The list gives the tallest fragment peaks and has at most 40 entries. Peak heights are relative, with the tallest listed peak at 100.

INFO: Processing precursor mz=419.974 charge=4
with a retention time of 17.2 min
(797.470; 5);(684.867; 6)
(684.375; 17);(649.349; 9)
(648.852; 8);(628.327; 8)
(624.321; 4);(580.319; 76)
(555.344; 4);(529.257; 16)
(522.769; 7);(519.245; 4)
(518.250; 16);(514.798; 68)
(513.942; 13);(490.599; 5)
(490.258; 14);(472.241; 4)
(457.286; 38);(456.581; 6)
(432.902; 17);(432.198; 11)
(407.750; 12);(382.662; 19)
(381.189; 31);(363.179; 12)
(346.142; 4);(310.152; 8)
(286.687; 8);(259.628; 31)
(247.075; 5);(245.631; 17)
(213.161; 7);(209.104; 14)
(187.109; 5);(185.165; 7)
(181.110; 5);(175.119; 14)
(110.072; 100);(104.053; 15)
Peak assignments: 175.12 is y1 +R, 286.69 is y4²⁺ +QLR, 407.75 is y6²⁺ +IE, 457.29 is y7²⁺ +V, 514.80 is y8²⁺ +D, 580.32 is y9²⁺ +M, 648.85 is y10²⁺ +H, 432.90 is y10³⁺, 456.58 is y11³⁺ +A, 490.26 is y12³⁺ +T, 513.94 is y13³⁺ +A, 209.10 is b2 +HA, 310.15 is b3 +T, 381.19 is b4 +A, 518.25 is b5 +H, 259.63 is b5²⁺, 382.66 is b7²⁺ +MD, 432.20 is b8²⁺ +V, 555.34 is y4-NH3, 797.47 is y6-NH3, 363.18 is b4-H2O, 181.11 is a2, 185.17 is int. VI-CO, 213.16 is int. VI, 247.08 is int. MD, 346.14 is int. MDV, 104.05 is Imm-M, 110.07 is Imm-H, 649.35 is y10²⁺ isotope
Plausible peptides: {"HATAHMDVIEQLRR": 0.99}
Modified residues: none | Monoisotopic mass: 1675.8577 Da | Matched intensity: 86% | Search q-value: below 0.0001 | Source protein: Siroheme decarboxylase beta subunit (ahbB, Q725I2) | Location: 123-136 | Order not fixed by the main ion series: I9-E10, Q11-R13

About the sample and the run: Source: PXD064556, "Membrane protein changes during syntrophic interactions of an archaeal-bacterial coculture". The study's record names Nitratidesulfovibrio vulgaris str. Hildenborough and Methanococcus maripaludis S2. Conditions of this sample: material: whole cells; medium: CCMA medium, anaerobic, 37 °C; time: stationary phase. The enzyme used for digestion was trypsin. How were the spectra acquired? On Orbitrap Exploris 480, using HCD.